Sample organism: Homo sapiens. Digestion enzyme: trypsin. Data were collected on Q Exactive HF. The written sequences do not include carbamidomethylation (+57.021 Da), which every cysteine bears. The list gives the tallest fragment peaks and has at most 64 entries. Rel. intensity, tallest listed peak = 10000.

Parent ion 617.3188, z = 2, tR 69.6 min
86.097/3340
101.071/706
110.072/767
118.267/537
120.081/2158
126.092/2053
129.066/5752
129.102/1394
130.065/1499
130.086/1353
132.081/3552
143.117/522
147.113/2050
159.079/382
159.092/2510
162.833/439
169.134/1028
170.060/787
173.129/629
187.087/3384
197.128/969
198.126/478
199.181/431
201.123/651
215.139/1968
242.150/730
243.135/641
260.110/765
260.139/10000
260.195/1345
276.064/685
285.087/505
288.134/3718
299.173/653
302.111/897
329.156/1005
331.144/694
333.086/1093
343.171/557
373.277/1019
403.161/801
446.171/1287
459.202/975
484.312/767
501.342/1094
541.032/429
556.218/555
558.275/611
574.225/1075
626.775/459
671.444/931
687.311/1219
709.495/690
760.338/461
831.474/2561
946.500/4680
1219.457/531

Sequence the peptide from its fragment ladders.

The 2+ precursor ion, m/z 617.3188, has neutral mass 1232.623 Da.

y series, read from the C-terminus, starting from water plus a proton (19.018):
y1 147.113: +128.095 = K
y2 260.195: +113.082 = L/I
y3 373.277: +113.082 = L/I
y4 501.342: +128.065 = Q
y6 671.444: +170.102 = tentatively A + V, or G + L/I, order unknown
y7 831.474: +160.030 = C(+57.02)
y8 946.500: +115.026 = D
Between the last y ion and the whole peptide (MH+): 287.13 = tentatively M + R, or T + W, order unknown

b series, N-terminal residue first, counted from a proton (1.007):
b2 288.134: +287.127 = tentatively M + R, or T + W, order unknown
b3 403.161: +115.027 = D

From these steps alone: <gap 287.127>DC<gap 170.102>QLLK. Leu and Ile weigh the same, so both are written L.

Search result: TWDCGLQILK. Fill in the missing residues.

The gap of 287.127 is TW, calculated 287.127.
The gap of 170.102 is GL, calculated 170.106.
Its calculated mass is 1232.622 Da, and the precursor gives 1232.623.

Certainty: confident, 99%
Explained peaks: 86.097 imm(L/I); 101.071 imm(Q); 129.102 y1-H2O+; 130.086 y1-NH3+; 147.113 y1+; 159.092 imm(W); 242.150 internal-LQ; 260.139 a2+; 260.195 y2+; 276.064 internal-DC; 288.134 b2+; 299.173 internal-GLQ; 302.111 internal-WD; 331.144 internal-CGL; 333.086 internal-DCG; 373.277 y3+; 403.161 b3+; 446.171 internal-DCGL; 459.202 internal-CGLQ; 484.312 y4-NH3+; 501.342 y4+; 558.275 y9-NH3++; 671.444 y6+; 831.474 y7+; 946.500 y8+